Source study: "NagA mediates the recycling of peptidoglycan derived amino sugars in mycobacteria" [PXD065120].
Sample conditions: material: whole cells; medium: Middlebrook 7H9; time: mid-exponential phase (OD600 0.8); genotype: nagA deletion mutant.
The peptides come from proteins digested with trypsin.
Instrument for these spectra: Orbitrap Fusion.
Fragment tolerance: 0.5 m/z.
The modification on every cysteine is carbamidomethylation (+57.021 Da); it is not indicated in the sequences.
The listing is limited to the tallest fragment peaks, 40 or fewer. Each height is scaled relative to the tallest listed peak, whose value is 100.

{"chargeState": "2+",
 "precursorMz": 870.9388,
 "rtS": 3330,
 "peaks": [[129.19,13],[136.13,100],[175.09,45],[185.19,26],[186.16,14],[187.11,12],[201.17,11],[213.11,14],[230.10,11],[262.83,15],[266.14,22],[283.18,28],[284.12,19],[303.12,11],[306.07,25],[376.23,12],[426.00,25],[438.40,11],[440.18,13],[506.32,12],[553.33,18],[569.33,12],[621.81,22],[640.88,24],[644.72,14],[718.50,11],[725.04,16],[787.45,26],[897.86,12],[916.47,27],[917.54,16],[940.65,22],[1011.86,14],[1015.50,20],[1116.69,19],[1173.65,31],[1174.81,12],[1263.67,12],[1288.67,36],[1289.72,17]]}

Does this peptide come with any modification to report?
No, nothing to report.

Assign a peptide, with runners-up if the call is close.
AAYFDGTVEAYLHKR
Estimated probability: 0.99

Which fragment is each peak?
y1	175.09
y2	303.12
y3	440.18
y4	553.33
y6	787.45
y7	916.47
y8	1015.50
y9	1116.69
y10	1173.65
y11	1288.67
y11^2	644.72
y12^2	718.50
b3	306.07
imm Y	136.13
y7+i	917.54
y10+i	1174.81
y11+i	1289.72

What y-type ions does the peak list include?
y1, y2, y3, y4, y6, y7, y8, y9, y10, y11 and y12.

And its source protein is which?
Elongation factor Ts (tsf, A0QVB9), residues 137 to 151.